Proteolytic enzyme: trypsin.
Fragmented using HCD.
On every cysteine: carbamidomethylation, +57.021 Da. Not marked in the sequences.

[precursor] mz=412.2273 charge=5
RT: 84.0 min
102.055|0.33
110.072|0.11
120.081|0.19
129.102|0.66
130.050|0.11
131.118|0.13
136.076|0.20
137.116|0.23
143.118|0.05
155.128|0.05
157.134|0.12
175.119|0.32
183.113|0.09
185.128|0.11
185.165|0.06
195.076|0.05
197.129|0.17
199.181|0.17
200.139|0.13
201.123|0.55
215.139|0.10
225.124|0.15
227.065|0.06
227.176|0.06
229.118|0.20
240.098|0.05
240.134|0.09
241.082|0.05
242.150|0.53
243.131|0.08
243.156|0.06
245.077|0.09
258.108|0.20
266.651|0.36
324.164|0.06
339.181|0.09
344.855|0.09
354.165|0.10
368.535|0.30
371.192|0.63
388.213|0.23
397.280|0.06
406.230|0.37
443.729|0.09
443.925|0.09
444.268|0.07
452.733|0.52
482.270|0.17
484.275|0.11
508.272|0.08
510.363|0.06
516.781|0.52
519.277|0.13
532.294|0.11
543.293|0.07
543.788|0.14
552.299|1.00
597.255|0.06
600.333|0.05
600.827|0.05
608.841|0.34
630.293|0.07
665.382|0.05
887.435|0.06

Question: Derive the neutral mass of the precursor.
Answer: From (m/z − 1.00728) × 5 we get 2056.100 Da.

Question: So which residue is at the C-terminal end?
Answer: Arginine (R)

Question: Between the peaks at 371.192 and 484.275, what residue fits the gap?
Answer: gap=113.083; residue=leucine or isoleucine (L/I); residue mass=113.084

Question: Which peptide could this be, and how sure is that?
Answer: IQELEDLLAKEKDNSRR - very strong

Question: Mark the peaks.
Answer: y9++ = 552.299, b3 = 371.192, int(DL-CO) = 201.123, b2 = 242.150, y7++ = 452.733, y8++ = 516.781, y10+++ = 406.230, y4++ = 266.651, y10++ = 608.841, imm E = 102.055, y1 = 175.119, y9+++ = 368.535, y6++ = 388.213, int(DL) = 229.118, int(QE) = 258.108, int(LL-CO) = 199.181, y12+++ = 482.270, b2-NH3 = 225.124, y9-NH3++ = 543.788, int(AK) = 200.139, int(LA-CO) = 157.134, b4 = 484.275, int(LA) = 185.128, y4 = 532.294, b3-NH3 = 354.165, y7-H2O++ = 443.729, y8+++ = 344.855, y11+++ = 443.925, int(ED) = 245.077, y8-NH3++ = 508.272, y5-NH3 = 630.293, y9-H2O++ = 543.293, y7-NH3 = 887.435, int(ED-H2O) = 227.065, y5++ = 324.164, int(LL) = 227.176, y10-NH3++ = 600.333, int(QE-H2O) = 240.098, y11++ = 665.382

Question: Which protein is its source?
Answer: Lamin-B1 (LMNB1, P20700), residues 321 to 337.

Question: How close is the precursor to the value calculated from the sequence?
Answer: The error is +4.3 ppm, given a calculated m/z of 412.2255.

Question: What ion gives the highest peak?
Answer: m/z 552.299 = y9++; the last 9 residues (AKEKDNSRR), charge 2+.

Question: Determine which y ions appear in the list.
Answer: y1, y4, y5, y6, y7, y8, y9, y10, y11 and y12.